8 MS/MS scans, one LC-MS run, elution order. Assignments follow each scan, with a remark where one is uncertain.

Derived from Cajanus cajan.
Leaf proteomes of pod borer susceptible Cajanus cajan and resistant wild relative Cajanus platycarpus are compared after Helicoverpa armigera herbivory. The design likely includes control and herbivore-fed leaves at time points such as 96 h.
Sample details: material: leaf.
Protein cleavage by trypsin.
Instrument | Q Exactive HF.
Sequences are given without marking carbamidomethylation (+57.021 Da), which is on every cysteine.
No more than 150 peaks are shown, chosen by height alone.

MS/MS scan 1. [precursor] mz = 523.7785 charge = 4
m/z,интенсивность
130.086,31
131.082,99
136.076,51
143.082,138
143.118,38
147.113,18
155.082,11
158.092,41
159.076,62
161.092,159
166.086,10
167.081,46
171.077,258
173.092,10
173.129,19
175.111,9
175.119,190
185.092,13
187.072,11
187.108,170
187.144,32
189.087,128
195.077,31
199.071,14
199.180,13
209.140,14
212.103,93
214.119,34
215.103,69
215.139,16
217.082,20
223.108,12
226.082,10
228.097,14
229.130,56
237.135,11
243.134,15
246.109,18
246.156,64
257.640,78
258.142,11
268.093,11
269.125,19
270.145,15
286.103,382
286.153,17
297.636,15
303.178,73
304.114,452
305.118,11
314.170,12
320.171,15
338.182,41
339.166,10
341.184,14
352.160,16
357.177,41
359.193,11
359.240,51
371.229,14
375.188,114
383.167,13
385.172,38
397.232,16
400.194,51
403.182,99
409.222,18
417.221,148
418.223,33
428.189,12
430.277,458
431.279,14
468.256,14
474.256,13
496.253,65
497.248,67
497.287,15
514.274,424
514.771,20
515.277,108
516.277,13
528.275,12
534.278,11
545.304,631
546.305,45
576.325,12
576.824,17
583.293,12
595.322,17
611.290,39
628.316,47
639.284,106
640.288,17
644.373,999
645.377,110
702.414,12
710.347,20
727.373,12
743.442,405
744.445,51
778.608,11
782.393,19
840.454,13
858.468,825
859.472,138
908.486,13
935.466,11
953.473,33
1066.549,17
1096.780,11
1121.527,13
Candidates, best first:
  SASIHVDKDLIEGPNPNQR selected as M+2 (confidence 90%)
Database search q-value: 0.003; Protein match: Translocase of chloroplast (KK1_018623, A0A151TAI4); Residues whose order the peaks leave open: S1-A2, K8-D9, I11-E12, G13-P14
Interpreted peaks: 514.274 -> y4, 175.119 -> y1, 417.221 -> y3, 515.277 -> y4 13C, 131.082 -> a2, 257.640 -> y4^2, 303.178 -> y2, 497.248 -> y4-17, 496.253 -> b5, 159.076 -> b2, 400.194 -> y3-17, 628.316 -> y5, 158.092 -> y1-17, 611.290 -> y5-17, 418.223 -> y3 13C, 953.473 -> b9, 710.347 -> b7, 782.393 -> y7, 246.109 -> b3, 595.322 -> b6, 1066.549 -> b10, 286.153 -> y2-17, 228.097 -> b3-18, 468.256 -> a5, 341.184 -> b4-18, 516.277 -> y4 13C2, 359.193 -> b4, 258.142 -> y4^2 13C, 935.466 -> b9-18

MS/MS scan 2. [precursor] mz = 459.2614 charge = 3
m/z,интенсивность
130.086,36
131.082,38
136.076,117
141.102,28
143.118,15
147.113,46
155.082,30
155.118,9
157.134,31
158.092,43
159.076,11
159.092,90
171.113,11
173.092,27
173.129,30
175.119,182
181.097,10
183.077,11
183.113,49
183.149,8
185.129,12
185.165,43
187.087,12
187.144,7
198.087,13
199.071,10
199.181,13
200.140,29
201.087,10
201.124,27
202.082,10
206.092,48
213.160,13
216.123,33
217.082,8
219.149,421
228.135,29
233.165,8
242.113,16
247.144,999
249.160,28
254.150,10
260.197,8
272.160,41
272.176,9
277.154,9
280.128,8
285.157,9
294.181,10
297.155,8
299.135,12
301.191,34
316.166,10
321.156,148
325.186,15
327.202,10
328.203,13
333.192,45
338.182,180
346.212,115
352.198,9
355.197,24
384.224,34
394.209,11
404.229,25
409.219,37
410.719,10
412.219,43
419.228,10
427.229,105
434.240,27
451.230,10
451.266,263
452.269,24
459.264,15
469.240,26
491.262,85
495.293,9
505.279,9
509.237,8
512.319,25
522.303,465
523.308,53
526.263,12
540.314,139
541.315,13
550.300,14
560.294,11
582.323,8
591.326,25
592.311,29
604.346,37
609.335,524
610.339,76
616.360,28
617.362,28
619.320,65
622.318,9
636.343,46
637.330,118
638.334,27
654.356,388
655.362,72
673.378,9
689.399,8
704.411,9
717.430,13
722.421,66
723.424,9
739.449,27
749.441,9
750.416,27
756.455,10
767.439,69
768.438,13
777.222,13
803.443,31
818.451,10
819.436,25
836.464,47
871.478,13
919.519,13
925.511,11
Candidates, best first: not identified

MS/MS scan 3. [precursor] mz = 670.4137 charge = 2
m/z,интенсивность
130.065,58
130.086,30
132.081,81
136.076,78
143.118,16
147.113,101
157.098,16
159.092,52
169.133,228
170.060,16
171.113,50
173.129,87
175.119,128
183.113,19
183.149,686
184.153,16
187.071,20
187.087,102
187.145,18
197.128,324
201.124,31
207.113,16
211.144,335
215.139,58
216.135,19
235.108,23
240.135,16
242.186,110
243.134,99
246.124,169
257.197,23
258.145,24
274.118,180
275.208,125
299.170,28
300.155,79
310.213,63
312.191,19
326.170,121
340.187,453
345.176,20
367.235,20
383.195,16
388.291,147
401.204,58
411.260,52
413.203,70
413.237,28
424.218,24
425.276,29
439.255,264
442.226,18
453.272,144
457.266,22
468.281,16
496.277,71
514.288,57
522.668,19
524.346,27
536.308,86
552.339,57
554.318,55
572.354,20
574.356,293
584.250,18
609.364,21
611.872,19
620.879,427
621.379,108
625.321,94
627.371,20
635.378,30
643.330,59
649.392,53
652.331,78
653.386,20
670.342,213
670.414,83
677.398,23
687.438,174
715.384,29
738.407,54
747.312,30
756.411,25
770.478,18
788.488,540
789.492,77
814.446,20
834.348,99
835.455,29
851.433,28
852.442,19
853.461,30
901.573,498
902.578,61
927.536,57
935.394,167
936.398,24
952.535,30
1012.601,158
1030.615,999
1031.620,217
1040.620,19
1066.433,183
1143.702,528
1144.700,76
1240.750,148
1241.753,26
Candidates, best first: unknown

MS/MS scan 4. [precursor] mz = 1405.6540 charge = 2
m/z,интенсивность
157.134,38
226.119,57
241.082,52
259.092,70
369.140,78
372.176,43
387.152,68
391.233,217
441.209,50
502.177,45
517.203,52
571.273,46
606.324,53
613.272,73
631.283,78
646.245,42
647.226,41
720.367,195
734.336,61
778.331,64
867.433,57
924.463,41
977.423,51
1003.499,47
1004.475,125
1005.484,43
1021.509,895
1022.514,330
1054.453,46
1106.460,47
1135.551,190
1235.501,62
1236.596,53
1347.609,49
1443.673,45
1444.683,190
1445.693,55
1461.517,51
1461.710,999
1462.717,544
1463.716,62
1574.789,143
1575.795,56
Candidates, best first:
  ALEEQYGGEEELPQTNPGFNNTPFK selected as M+1 (confidence 99%)
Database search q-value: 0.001; Residues whose order the peaks leave open: A1-Q5, G7-E9, P13-Q14, N21-T22, P23-K25
Interpreted peaks: 1461.710 -> y13, 1021.509 -> y9, 1462.717 -> y13 13C, 1022.514 -> y9 13C, 391.233 -> y3, 720.367 -> y6, 1444.683 -> y13-17, 1135.551 -> y10, 1574.789 -> y14, 1004.475 -> y9-17, 631.283 -> int. PGFNNT, 369.140 -> int. EEQ-18, 259.092 -> int. EE, 387.152 -> int. EEQ, 1235.501 -> b11, 1463.716 -> y13 13C2, 734.336 -> b6, 867.433 -> y7, 226.119 -> int. PQ, 1575.795 -> y14 13C, 1445.693 -> y13-17 13C, 1236.596 -> y11, 606.324 -> y5, 241.082 -> int. EE-18, 977.423 -> b9, 441.209 -> int. PQTN, 1106.460 -> b10, 1003.499 -> y9-18, 571.273 -> b5, 1005.484 -> y9-17 13C, 372.176 -> int. LEE, 924.463 -> y8, 157.134 -> a2

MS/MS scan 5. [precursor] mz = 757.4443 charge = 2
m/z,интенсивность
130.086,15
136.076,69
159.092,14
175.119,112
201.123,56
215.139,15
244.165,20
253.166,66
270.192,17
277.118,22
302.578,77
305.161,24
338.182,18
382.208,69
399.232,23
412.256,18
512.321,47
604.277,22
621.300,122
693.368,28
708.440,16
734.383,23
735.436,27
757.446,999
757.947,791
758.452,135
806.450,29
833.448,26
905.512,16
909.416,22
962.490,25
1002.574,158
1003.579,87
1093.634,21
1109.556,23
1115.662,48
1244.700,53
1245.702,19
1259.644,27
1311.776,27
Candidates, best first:
  VR[Methyl]ELPVIGGTGVFR (confidence 90%)
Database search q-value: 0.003; Residues whose order the peaks leave open: V1-R2, G8-G11, V12-F13
Interpreted peaks: 757.446 -> p^2, 757.947 -> p^2 13C, 1002.574 -> y10, 758.452 -> p^2 13C2, 175.119 -> y1, 1003.579 -> y10 13C, 382.208 -> b3-17, 253.166 -> b2-17, 1244.700 -> y12, 1115.662 -> y11, 512.321 -> b4, 806.450 -> y8, 693.368 -> y7, 305.161 -> y2-17, 399.232 -> b3, 1093.634 -> b11, 1245.702 -> y12 13C, 338.182 -> y7-18^2, 270.192 -> b2, 905.512 -> y9, 708.440 -> b6

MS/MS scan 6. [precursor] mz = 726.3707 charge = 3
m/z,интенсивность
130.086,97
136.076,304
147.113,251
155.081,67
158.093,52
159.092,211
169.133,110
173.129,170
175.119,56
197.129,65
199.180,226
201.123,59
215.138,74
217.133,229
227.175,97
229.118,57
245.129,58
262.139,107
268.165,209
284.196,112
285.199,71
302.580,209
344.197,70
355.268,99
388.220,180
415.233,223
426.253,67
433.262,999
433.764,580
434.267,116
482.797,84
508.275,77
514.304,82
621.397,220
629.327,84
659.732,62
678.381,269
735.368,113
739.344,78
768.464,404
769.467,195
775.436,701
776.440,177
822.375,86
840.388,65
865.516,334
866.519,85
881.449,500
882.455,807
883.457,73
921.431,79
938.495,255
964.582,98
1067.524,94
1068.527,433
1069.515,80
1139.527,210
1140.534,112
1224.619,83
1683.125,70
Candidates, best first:
  FPQ[Deamidated]HDLTVEAVYPGLFVDK selected as M+1 (confidence 90%)
Protein match: Protein TRIGALACTOSYLDIACYLGLYCEROL 4, chloroplastic (KK1_016863, A0A151T5M7); Residues whose order the peaks leave open: F1-P2, Q3-L6, V8-A10, G14-L15, F16-V17
Interpreted peaks: 775.436 -> y7, 136.076 -> immonium Y, 678.381 -> y6, 938.495 -> y8, 147.113 -> y1, 217.133 -> a2, 415.233 -> int. PGLF, 1139.527 -> b10, 268.165 -> int. PGL, 388.220 -> y7^2, 776.440 -> y7 13C, 1140.534 -> b10 13C, 262.139 -> y2, 130.086 -> y1-17, 822.375 -> b7-18, 629.327 -> int. PGLFVD, 514.304 -> int. PGLFV, 739.344 -> b6, 508.275 -> y4, 840.388 -> b7, 245.129 -> b2

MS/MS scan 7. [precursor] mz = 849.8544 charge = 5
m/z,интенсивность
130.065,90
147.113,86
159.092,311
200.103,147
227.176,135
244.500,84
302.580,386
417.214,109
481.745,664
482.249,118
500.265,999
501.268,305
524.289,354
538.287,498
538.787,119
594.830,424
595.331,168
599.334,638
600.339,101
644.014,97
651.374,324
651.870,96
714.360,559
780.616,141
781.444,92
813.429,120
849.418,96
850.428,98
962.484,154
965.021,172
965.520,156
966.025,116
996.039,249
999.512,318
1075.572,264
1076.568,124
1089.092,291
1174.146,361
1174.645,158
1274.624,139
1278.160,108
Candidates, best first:
  GLRPHTDAGGIILLFQDDKVSGLQLLKDDQWVDVPPMR selected as M+2 (confidence 90%)
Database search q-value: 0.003; Protein match: aminocyclopropanecarboxylate oxidase (KK1_005770, A0A151U1I2); Residues whose order the peaks leave open: G1-G10, L14-F15, Q16-Q30, P35-R38
Interpreted peaks: 500.265 -> y4, 481.745 -> b10^2, 599.334 -> y5, 714.360 -> y6, 538.287 -> b11^2, 594.830 -> b12^2, 651.374 -> b13^2, 999.512 -> y8, 159.092 -> immonium W, 501.268 -> y4 13C, 1075.572 -> b11, 595.331 -> b12^2 13C, 962.484 -> b10, 227.176 -> int. II, 1076.568 -> b11 13C, 813.429 -> y7, 538.787 -> b11^2 13C, 482.249 -> b10^2 13C, 600.339 -> y5 13C, 651.870 -> b13^2 13C, 781.444 -> b15^2

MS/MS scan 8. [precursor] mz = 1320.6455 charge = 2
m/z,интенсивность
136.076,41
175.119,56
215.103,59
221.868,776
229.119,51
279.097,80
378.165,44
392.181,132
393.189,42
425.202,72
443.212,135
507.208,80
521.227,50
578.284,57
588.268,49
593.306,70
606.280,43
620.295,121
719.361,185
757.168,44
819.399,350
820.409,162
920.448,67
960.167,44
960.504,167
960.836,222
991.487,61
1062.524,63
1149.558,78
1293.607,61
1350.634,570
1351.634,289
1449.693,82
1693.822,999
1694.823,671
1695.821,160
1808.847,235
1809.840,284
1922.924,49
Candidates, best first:
  EVVDYLIDPFVGGSSAAAP[Oxidation]E[Methyl]SLSMR (confidence 50%)
  EVVDYLIDPFVGGSSAAAPE[Methyl]SLSM[Oxidation]R (confidence 30%)
  other (confidence 20%)
The fragments leave the site open.
Interpreted peaks (first sequence): 1693.822 -> y17, 1694.823 -> y17 13C, 1350.634 -> y14, 1351.634 -> y14 13C, 1809.840 -> y18 13C, 1808.847 -> y18, 719.361 -> b6, 1695.821 -> y17 13C2, 443.212 -> b4, 392.181 -> int. DYL, 1449.693 -> y15, 279.097 -> int. DY, 1149.558 -> y11, 425.202 -> b4-18, 593.306 -> y5, 920.448 -> y8, 1062.524 -> y10, 991.487 -> y9, 1293.607 -> y13, 215.103 -> int. VD, 578.284 -> a5, 175.119 -> y1, 229.119 -> b2, 588.268 -> b5-18, 378.165 -> int. VDY, 606.280 -> b5, 393.189 -> y3, 136.076 -> immonium Y